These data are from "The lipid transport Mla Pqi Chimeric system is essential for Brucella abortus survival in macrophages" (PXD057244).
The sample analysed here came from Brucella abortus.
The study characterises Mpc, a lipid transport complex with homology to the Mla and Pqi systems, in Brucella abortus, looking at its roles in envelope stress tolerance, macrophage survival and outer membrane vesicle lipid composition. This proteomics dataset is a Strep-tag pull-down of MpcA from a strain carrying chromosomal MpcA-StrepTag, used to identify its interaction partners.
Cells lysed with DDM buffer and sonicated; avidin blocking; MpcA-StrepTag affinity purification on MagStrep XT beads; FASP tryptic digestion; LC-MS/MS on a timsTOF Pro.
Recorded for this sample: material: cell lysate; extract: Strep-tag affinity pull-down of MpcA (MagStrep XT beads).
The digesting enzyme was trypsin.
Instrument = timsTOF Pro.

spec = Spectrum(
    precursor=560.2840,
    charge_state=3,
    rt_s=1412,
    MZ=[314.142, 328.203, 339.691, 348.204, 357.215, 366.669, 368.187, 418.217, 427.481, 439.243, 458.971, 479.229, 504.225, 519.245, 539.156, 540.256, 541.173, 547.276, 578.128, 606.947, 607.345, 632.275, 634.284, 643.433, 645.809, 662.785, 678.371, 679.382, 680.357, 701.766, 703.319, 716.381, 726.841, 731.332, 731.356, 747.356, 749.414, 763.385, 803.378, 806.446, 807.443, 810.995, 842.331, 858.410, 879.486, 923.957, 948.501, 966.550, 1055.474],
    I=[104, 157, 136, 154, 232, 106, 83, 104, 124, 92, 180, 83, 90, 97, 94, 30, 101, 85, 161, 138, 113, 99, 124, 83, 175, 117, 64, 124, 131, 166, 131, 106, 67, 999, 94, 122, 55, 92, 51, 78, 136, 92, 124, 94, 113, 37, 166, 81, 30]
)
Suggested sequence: VIHWAAQAAPDTQDR (confidence 99%)
Formula: C73H111N23O23
Mass error: +4.7 ppm
Bond coverage: 7 of 14
Precursor neutral mass: 1677.830 Da
Peak assignments: 339.691 b6++, 439.243 b8++, 519.245 y4, 607.345 b5, 634.284 y5, 678.371 b6, 731.332 y6, 806.446 b7, 948.501 b9, 1055.474 y10-NH3